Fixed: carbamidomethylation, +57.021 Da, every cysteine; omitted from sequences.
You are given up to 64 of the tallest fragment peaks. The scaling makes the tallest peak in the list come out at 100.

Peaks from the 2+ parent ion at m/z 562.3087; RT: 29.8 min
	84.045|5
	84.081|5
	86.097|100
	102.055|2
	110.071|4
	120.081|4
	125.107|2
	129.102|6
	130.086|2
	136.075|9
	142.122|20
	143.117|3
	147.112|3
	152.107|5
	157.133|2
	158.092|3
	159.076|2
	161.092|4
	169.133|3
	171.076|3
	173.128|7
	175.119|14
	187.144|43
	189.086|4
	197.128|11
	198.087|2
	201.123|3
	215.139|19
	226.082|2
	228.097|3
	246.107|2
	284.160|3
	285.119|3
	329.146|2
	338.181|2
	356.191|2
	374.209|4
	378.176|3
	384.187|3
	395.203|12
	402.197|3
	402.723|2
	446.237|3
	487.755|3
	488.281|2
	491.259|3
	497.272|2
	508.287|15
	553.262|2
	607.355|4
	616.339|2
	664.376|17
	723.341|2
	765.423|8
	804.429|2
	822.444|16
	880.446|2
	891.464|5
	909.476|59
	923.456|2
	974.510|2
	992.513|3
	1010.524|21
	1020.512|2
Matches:
1. ITSGTGVIGYR (prob. 0.99)
Mods: none; Monoisotopic mass: 1122.6033 Da; Mass error: -0.4 ppm; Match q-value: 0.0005; Neutral mass: 1122.603 Da
Fragment ions: 175.119: y1, 338.181: y2, 395.203: y3, 508.287: y4, 607.355: y5, 664.376: y6, 765.423: y7, 822.444: y8, 909.476: y9, 1010.524: y10, 215.139: b2, 158.092: y1-17, 378.176: y3-17, 491.259: y4-17, 374.209: y7-18^2, 804.429: y8-18, 402.723: y8-18^2, 891.464: y9-18, 446.237: y9-18^2, 992.513: y10-18, 197.128: b2-18, 284.160: b3-18, 187.144: a2, 159.076: int(GT), 161.092: int(TS-28), 171.076: int(TS-18), 189.086: int(TS), 228.097: int(TSG-18), 246.107: int(TSG), 86.097: imm. L/I, 136.075: imm. Y

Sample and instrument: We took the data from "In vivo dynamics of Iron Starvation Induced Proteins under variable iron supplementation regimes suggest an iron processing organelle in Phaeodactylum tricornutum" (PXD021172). The sample is from Phaeodactylum tricornutum. Sample conditions: material: cells. The sample was digested using trypsin. Instrument | Q Exactive Plus.